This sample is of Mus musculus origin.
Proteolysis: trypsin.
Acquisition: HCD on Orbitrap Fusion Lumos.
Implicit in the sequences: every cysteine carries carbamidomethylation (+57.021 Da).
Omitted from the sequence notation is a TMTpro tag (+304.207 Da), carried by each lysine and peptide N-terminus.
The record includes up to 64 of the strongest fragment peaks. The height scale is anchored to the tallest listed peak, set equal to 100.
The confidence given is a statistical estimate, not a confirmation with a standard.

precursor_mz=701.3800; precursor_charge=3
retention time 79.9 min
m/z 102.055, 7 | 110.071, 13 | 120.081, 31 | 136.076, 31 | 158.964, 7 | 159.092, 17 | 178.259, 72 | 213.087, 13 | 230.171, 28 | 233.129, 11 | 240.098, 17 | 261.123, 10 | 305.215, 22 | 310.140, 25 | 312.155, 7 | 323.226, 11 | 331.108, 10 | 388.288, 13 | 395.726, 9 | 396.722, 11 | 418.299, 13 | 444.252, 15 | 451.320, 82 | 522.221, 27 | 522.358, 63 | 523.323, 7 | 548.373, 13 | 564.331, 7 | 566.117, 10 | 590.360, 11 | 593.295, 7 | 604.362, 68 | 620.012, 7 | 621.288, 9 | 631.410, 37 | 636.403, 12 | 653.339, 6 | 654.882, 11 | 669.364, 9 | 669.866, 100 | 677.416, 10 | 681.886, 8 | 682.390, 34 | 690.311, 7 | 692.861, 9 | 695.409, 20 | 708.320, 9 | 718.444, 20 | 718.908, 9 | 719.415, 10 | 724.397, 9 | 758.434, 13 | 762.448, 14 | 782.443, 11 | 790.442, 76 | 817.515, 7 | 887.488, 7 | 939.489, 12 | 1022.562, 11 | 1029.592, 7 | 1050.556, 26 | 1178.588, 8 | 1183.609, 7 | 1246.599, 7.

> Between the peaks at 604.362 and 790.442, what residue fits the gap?
It works out to 186.080, which fits tryptophan (W) (residue mass 186.079).

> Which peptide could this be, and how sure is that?
LADWPYIEQCAK
Certainty: 0.99

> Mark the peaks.
E immonium: 102.055
Y immonium: 136.076
W immonium: 159.092
cleaved tag: 305.215
b1: 418.299
y1: 451.320
y2: 522.358
b3: 604.362
y3: 682.390
a4: 762.448
b4: 790.442
b5: 887.488
y5: 939.489
a6: 1022.562
b6: 1050.556

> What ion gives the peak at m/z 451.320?
m/z 451.320: y1, the last residue (K), charge 1+.

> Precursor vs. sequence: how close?
We calculate m/z 701.3794, so the error is +0.9 ppm.